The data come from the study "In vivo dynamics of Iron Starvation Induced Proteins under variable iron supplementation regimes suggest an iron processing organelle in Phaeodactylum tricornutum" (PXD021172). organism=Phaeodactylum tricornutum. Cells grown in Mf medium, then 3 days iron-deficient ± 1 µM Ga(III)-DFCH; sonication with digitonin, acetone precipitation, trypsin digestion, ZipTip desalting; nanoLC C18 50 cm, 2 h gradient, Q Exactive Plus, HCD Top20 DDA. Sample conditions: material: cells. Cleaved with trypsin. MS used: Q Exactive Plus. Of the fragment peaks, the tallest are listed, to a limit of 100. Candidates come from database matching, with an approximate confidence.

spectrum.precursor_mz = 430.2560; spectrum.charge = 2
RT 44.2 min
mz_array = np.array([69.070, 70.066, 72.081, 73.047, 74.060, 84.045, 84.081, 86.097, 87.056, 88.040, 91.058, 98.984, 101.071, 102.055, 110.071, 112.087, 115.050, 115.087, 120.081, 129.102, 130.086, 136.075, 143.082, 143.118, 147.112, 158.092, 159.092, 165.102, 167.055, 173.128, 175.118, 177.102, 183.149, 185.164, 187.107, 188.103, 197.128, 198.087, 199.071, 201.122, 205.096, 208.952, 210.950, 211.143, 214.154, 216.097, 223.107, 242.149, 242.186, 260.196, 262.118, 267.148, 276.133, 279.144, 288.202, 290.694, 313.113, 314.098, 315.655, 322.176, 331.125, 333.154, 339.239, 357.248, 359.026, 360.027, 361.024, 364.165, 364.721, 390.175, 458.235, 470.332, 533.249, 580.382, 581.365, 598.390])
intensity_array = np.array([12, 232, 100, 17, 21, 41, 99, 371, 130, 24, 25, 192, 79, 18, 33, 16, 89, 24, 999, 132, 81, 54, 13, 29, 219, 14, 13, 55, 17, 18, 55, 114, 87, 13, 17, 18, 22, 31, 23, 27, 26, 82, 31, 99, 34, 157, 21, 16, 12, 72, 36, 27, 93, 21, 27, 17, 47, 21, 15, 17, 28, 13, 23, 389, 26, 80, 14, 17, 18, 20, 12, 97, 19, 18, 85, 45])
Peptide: GGFQIPLK
Match probability: 0.99
Other contenders: n/a
PTMs: none
Elemental formula: C41H66N10O10
Calculated mass: 858.4963 Da
Precursor error: +1.3 ppm
Matched intensity: 70%
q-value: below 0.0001
Protein: Uncharacterized protein (PTTT1_LOCUS9437, A0A8J9SGI1)
Residues: 92-99
Organism: Phaeodactylum tricornutum
Precursor neutral mass: 858.497 Da
Order taken from the database: none
Peak annotations: {"70.066": "imm P", "84.045": "imm Q-NH3", "84.081": "imm K-NH3", "86.097": "imm L/I", "87.056": "a2", "101.071": "imm Q", "115.050": "b2", "120.081": "imm F", "129.102": "y1-H2O", "130.086": "y1-NH3", "147.112": "y1", "177.102": "internal-GF-CO", "183.149": "internal-IP-CO", "205.096": "internal-GF", "211.143": "internal-IP", "214.154": "internal-QI-CO", "242.149": "internal-QI", "242.186": "y2-H2O", "260.196": "y2", "262.118": "b3", "276.133": "internal-FQ", "333.154": "internal-GFQ", "339.239": "y3-H2O", "357.248": "y3", "364.721": "y6-NH3(2+)", "390.175": "b4", "470.332": "y4", "581.365": "y5-NH3", "598.390": "y5"}